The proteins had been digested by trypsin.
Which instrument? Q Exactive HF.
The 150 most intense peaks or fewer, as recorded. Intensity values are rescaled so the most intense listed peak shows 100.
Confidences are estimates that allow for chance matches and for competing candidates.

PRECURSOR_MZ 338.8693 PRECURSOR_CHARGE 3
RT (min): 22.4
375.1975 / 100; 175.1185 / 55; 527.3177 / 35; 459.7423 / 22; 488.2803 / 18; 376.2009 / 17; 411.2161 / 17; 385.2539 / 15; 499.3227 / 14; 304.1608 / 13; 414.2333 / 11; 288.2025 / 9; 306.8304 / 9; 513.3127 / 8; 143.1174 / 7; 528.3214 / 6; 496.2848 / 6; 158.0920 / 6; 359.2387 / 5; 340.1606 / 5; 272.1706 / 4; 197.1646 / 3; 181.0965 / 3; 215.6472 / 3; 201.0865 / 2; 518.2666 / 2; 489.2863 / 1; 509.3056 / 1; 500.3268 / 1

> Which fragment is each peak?
m/z 175.1185: y1
m/z 304.1608: y2
m/z 375.1975: y3
m/z 488.2803: y4
m/z 414.2333: b4
m/z 527.3177: b5
m/z 158.0920: y1-NH3
m/z 509.3056: b5-H2O
m/z 499.3227: a5
m/z 201.0865: int. AE
m/z 376.2009: y3+i
m/z 489.2863: y4+i
m/z 500.3268: a5+i
m/z 528.3214: b5+i

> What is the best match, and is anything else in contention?
KVGELIAER
How sure: probable

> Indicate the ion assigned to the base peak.
m/z 375.1975: y3, the last 3 residues (AER), charge 1+.

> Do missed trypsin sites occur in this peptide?
Yes, 1: after K1.

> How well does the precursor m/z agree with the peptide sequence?
The m/z calculates to 338.8696, so the error is -0.9 ppm.